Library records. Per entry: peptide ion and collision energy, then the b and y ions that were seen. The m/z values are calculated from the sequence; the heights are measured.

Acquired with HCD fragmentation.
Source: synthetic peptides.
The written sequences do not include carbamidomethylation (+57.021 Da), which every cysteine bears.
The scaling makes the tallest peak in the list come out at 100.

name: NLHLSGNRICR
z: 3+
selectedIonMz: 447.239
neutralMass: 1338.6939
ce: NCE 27
peaks:
  175.119: 4  # y1+
  228.134: 4  # b2+
  335.150: 1  # y2+
  359.693: 1  # y5++
  365.193: 9  # b3+
  388.203: 3  # y6++
  431.719: 31  # y7++
  448.234: 1  # y3+
  478.277: 1  # b4+
  488.261: 71  # y8++
  556.791: 100  # y9++
  565.309: 1  # b5+
  583.298: 1  # b10++
  613.333: 4  # y10++
  622.331: 2  # b6+
  862.431: 1  # y7+

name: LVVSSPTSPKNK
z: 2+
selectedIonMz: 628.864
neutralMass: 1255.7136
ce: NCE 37
peaks:
  147.113: 3  # y1+
  213.160: 100  # b2+
  261.156: 15  # y2+
  312.228: 8  # b3+
  386.222: 16  # y7++
  389.251: 4  # y3+
  399.260: 2  # b4+
  429.738: 8  # y8++
  473.254: 3  # y9++
  486.303: 57  # y4+
  522.788: 3  # y10++
  573.336: 16  # y5+
  674.383: 9  # y6+
  771.425: 56  # b8+
  771.436: 56  # y7+
  858.468: 23  # y8+
  945.500: 52  # y9+
  1044.568: 42  # y10+
  1143.637: 2  # y11+

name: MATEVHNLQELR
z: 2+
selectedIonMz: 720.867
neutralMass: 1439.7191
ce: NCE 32
peaks:
  175.119: 42  # y1+
  203.085: 21  # b2+
  288.203: 35  # y2+
  433.175: 28  # b4+
  455.249: 47  # y7++
  504.783: 19  # y8++
  619.828: 31  # y10++
  772.431: 62  # y6+
  909.490: 100  # y7+
  1008.559: 29  # y8+
  1238.649: 19  # y10+